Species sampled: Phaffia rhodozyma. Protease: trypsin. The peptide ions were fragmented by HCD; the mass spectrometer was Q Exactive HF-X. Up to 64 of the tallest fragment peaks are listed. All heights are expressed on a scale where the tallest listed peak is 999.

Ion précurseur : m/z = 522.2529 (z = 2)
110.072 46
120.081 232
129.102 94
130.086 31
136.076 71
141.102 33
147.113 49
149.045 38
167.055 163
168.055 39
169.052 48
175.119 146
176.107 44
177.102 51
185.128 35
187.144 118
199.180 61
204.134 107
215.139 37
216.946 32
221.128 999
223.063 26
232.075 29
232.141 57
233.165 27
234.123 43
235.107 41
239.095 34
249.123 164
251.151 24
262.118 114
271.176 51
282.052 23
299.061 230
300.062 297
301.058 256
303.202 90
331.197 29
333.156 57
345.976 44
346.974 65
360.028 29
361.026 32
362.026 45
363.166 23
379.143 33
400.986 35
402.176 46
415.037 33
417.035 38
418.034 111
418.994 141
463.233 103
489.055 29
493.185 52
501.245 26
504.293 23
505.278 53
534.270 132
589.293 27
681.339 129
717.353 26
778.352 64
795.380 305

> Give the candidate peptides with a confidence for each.
TFNFAC(+57.02)VGK
How sure: 99%

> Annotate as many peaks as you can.
147.113: y1 +K
204.134: y2 +G
303.202: y3 +V
463.233: y4 +C(+57.02)
534.270: y5 +A
681.339: y6 +F
795.380: y7 +N
249.123: b2 +TF
363.166: b3 +N
129.102: y1-H2O
130.086: y1-NH3
778.352: y7-NH3
221.128: a2
232.075: internal-AC(+57.02)
234.123: internal-FN-CO
262.118: internal-FN
333.156: internal-NFA
379.143: internal-FAC(+57.02)
493.185: internal-NFAC(+57.02)
120.081: imm F